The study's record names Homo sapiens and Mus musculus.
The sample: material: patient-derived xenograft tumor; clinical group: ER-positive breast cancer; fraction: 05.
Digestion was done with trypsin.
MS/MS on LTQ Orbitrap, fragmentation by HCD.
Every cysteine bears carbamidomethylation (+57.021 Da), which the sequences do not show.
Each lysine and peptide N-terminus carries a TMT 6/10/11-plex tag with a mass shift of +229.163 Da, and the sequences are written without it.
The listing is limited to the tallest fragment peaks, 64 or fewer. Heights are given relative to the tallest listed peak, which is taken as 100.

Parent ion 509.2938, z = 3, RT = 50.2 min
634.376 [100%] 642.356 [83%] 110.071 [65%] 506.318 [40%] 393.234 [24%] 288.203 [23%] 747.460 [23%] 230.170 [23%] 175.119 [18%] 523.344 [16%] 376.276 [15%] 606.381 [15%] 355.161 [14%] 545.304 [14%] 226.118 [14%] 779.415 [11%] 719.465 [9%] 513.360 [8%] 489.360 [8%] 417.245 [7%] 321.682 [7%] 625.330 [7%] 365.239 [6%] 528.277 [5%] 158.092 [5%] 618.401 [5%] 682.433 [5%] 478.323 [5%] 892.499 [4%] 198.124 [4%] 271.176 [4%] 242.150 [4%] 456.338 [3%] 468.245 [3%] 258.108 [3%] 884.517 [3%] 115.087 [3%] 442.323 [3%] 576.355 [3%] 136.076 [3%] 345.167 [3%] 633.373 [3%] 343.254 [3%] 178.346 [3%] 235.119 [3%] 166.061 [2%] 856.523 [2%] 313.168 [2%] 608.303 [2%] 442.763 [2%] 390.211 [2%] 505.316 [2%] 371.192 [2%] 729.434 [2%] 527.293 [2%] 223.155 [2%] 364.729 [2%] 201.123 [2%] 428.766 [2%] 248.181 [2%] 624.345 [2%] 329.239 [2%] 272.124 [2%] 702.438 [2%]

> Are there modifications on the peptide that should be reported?
Nope.

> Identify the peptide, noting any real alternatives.
- YLQIHPQELR [0.99]

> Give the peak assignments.
634.376 b3, 642.356 y5, 110.071 immonium H, 506.318 b2, 393.234 b1, 288.203 y2, 747.460 b4, 230.170 tag ion, 175.119 y1, 606.381 a3, 355.161 internal PQE, 545.304 y4, 226.118 internal PQ, 779.415 y6, 719.465 a4, 417.245 y3, 321.682 y5++, 625.330 y5-NH3, 365.239 a1, 528.277 y4-NH3, 158.092 y1-NH3, 478.323 a2, 892.499 y7, 198.124 internal PQ-CO, 271.176 y2-NH3, 242.150 internal LQ, 468.245 internal PQEL, 258.108 internal QE, 884.517 b5, 136.076 immonium Y, 235.119 internal HP, 856.523 a5, 313.168 y5-NH3++, 442.763 b5++, 390.211 y6++, 371.192 internal QEL, 527.293 y4-H2O, 624.345 y5-H2O